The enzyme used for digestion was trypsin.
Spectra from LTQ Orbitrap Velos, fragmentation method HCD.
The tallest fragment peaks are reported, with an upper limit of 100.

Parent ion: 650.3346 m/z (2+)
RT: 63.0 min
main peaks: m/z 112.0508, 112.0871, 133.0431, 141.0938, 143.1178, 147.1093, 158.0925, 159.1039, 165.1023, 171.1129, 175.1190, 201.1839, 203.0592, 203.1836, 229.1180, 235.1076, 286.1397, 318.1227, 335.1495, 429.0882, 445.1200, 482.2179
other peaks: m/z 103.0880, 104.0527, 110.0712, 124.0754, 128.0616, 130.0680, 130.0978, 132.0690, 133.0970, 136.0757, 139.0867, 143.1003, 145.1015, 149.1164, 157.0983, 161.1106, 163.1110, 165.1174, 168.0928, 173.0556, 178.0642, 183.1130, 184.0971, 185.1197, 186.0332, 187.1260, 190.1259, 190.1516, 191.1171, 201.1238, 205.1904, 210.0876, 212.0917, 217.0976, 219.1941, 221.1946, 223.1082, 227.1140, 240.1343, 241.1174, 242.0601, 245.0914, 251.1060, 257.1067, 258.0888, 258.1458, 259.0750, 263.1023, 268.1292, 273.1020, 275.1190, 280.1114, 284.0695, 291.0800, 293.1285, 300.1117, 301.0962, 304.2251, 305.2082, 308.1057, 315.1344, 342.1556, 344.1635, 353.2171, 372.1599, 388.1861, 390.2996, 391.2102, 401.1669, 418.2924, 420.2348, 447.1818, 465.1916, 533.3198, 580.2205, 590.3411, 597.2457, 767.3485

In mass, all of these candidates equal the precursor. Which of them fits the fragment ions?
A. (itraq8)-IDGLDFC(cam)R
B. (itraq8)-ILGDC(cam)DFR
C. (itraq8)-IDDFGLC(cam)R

A - (itraq8)-IDGLDFC(cam)R. The b and y ion matches total 8 for A, 3 for B and 5 for C.

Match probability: 99%
What each peak is:
y1 175.1190
y2 335.1495
y3 482.2179
y4 597.2457
y6 767.3485
b1 418.2924
b2 533.3198
b3 590.3411
y1-NH3 158.0925
y2-NH3 318.1227
y3-NH3 465.1916
y4-NH3 580.2205
a1 390.2996
internal-DGL 286.1397
internal-DGLD 401.1669
imm. R-NH3 112.0871
imm. C(cam) 133.0431
whole tag 305.2082